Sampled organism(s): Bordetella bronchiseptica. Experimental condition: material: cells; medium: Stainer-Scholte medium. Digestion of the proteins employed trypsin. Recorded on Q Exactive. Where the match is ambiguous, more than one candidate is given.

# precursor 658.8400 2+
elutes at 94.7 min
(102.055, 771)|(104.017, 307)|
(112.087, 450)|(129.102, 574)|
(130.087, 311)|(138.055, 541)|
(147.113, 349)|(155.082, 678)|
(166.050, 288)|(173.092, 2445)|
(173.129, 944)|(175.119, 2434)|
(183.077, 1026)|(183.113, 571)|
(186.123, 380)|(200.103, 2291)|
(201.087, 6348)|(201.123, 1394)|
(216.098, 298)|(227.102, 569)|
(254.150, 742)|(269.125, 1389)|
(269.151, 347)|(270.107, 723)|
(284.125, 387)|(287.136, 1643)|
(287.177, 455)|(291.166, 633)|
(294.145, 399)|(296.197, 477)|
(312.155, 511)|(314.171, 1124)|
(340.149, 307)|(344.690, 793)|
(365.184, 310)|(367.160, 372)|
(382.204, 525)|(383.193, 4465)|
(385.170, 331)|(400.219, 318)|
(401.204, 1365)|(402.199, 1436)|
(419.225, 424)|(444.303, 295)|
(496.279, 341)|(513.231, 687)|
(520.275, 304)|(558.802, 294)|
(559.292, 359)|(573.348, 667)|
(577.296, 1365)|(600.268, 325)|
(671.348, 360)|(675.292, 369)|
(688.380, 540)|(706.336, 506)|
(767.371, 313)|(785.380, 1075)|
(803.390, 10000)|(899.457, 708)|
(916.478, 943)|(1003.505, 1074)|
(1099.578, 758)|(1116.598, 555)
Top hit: AEISIPEGTQSGK
ID confidence: 99%
Share of listed intensity explained: 73%
Cleavages seen: 10 of 12
From protein: Chaperone protein DnaJ (dnaJ, Q7WGI5)
Protein positions: 291-303
Protein's organism: Bordetella bronchiseptica
Measured neutral mass: 1315.665 Da
Stretches of unproven order: A1-E2, S11-G12
Ion assignments: imm(E) at 102.06, y1-H2O at 129.10, y1-NH3 at 130.09, y1 at 147.11, a2 at 173.09, internal-IS-CO at 173.13, b2-H2O at 183.08, internal-IS-H2O at 183.11, y2-H2O at 186.12, b2 at 201.09, internal-IS at 201.12, internal-QS at 216.10, internal-PE at 227.10, internal-GTQ-H2O at 269.13, internal-PEG at 284.13, internal-GTQ at 287.14, y3 at 291.17, b3 at 314.17, b4-H2O at 383.19, internal-PEGT at 385.17, b4 at 401.20, y8^2+ at 402.20, y4 at 419.23, b5-H2O at 496.28, internal-PEGTQ at 513.23, y5 at 520.28, y11^2+ at 558.80, y6 at 577.30, y7 at 706.34, y8-H2O at 785.38, y8 at 803.39, y9-NH3 at 899.46, y9 at 916.48, y10 at 1003.51, y11 at 1116.60